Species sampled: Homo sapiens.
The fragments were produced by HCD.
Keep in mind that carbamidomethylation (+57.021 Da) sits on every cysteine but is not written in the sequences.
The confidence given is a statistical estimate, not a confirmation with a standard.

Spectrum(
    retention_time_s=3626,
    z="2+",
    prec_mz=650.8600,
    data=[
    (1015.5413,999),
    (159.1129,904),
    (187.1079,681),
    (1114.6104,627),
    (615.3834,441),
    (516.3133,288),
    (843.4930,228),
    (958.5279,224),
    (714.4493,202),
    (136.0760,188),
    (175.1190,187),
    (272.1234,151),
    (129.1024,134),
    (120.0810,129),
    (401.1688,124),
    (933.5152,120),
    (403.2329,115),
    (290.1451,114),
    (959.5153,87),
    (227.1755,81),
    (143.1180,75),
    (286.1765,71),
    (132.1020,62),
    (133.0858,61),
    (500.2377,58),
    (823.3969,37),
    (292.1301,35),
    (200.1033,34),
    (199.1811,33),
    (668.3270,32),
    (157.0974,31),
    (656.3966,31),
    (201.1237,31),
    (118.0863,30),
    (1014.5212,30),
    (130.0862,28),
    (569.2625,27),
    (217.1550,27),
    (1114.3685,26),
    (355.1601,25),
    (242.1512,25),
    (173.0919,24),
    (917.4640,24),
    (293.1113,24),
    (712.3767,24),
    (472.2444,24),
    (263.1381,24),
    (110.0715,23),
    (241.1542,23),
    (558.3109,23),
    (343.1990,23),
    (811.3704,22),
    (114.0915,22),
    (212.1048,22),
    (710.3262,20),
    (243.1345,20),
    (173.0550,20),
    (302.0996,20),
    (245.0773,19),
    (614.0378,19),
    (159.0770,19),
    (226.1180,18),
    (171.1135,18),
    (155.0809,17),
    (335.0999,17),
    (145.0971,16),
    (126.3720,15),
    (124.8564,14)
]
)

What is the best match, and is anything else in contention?
#1 SVVGDEVVLIN(deam)R [99%]

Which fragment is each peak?
y1 at 175.1190, y2 at 290.1451, y3 at 403.2329, y4 at 516.3133, y5 at 615.3834, y6 at 714.4493, y7 at 843.4930, y8 at 958.5279, y9 at 1015.5413, y10 at 1114.6104, b2 at 187.1079, b3 at 286.1765, b4 at 343.1990, b6-H2O at 569.2625, b7-H2O at 668.3270, a2 at 159.1129, int. VG-CO at 129.1024, int. VG at 157.0974, int. GD at 173.0550, int. LI-CO at 199.1811, int. LI at 227.1755, int. DE at 245.0773, int. VGD at 272.1234, int. GDE at 302.0996, int. VGDE at 401.1688

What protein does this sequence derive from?
A-kinase anchor protein 1, mitochondrial (AKAP1, Q92667), residues 874 to 885.